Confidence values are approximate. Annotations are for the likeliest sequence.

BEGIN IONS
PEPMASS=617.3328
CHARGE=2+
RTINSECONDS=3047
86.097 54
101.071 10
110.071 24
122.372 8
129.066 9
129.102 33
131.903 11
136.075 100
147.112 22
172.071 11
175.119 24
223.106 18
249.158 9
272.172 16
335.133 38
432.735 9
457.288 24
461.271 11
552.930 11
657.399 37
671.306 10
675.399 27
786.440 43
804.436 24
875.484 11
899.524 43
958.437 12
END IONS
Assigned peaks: 86.097 immonium L/I, 136.075 immonium Y, 172.071 b2, 175.119 y1, 272.172 y2, 335.133 b3, 457.288 y4, 657.399 y6, 786.440 y7, 899.524 y8
Rank 1: NGYLESLGKPR
How sure: very high
Modified residues: none | Formula: C54H88N16O17 | Error: -0.2 ppm | Backbone bonds with an ion: 7 of 10 | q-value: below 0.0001 | From protein: Flotillin-like protein (BATR1942_13320, A0ABM5M099) | Protein positions: 193-203 | Residues the ladder does not order: N1-G2, S6-L7, G8-K9

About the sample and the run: Sample origin: Bacillus atrophaeus ATCC 9372. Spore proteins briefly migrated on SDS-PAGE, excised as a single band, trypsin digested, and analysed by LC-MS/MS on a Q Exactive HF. Recorded for this sample: strain: ATCC 9372; material: spores; extract: SDS-PAGE single band, trypsin digest. Digestion of the proteins employed trypsin. The instrument was Q Exactive HF.